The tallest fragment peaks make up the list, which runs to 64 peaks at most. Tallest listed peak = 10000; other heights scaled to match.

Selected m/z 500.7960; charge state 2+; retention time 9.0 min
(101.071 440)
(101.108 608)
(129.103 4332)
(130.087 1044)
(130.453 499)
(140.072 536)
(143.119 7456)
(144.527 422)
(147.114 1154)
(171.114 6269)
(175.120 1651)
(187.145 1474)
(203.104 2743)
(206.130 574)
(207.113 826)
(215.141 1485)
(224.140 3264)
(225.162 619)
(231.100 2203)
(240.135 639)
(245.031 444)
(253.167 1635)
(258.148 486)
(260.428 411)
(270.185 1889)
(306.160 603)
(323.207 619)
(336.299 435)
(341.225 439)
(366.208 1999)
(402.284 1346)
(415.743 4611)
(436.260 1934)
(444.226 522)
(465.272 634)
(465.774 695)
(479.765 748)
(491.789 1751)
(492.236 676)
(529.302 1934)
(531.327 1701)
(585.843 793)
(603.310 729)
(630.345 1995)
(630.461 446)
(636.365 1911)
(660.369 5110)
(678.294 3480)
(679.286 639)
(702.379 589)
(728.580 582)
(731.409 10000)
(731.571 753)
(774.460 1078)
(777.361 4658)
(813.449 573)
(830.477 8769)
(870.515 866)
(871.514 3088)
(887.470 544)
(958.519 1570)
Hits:
1. AVVAEEVRK (confident, 99%)
Modifications: none
Share of listed intensity explained: 54%
Cleavages seen: 7 of 8
Observed mass: 999.577 Da
Residues whose order the peaks leave open: V7-R8
Interpreted peaks: 101.11 immonium K, 129.10 y1-H2O, 130.09 y1-NH3, 143.12 a2, 147.11 y1, 171.11 b2, 270.19 b3, 323.21 b4-H2O, 366.21 y6(2+), 402.28 y3, 415.74 y7(2+), 465.27 y8(2+), 465.77 y8(2+) iso1, 491.79 precursor-H2O(2+), 531.33 y4, 660.37 y5, 731.41 y6, 813.45 y7-NH3, 830.48 y7

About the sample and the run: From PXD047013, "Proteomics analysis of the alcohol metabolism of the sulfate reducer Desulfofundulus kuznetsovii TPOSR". The analysed material came from Desulfofundulus sp. TPOSR. The sample: strain: TPOSR (DSM 110707); genome: GCF_011393055.1; material: cells; treatment: methanol (20 mM) as electron donor; time: mid-exponential phase. Proteins were digested with trypsin. Precursors were fragmented using HCD; instrument: Orbitrap Exploris 480.